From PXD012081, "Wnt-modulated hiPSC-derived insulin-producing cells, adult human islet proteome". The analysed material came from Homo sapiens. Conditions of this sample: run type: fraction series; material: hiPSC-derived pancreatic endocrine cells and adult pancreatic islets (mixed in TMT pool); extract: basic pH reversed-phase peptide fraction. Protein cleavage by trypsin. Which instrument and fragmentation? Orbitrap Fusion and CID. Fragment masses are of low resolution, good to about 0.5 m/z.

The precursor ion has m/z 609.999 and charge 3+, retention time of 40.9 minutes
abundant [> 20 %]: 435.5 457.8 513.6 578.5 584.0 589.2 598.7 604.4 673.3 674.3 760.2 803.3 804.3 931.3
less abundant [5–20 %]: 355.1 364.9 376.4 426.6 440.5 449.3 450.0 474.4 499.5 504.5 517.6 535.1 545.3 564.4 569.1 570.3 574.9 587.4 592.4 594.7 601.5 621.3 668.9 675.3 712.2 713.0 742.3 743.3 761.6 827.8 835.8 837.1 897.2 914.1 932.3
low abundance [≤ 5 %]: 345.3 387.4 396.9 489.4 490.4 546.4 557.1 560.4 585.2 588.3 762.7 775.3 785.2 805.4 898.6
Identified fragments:
y4: 474.4
y5: 587.4
y6: 674.3
y7: 803.3
y8: 931.3
y9 2+: 535.1
y10 2+: 578.5
b1: 345.3
b3: 545.3
b4: 673.3
b5: 760.2
b6: 897.2
b6 2+: 449.3
b7 2+: 513.6
b9 2+: 621.3
b13 2+: 827.8
b10-H2O 2+: 668.9
y13 2+ or b5-H2O: 742.3
b3 isotope: 546.4
y6 isotope: 675.3
y7 isotope: 804.3
y8 isotope: 932.3
Best hit: [+229.1629]-DSIQSHQESLSVLR
Confidence: high, 99%
Close rivals: -
Modified residues: a TMT 6/10/11-plex tag on the N-terminus; Formula: C74[13C]4H131N22[15N]O27; Calculated mass: 1826.9689 Da; Explained intensity: 42%; Bond coverage: 10 of 13; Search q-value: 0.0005; From protein: Fanconi anemia group I protein (FANCI, Q9NVI1); Protein positions: 820-833; Precursor neutral mass: 1826.975 Da; Order not fixed by the main ion series: S2-I3, S11-L13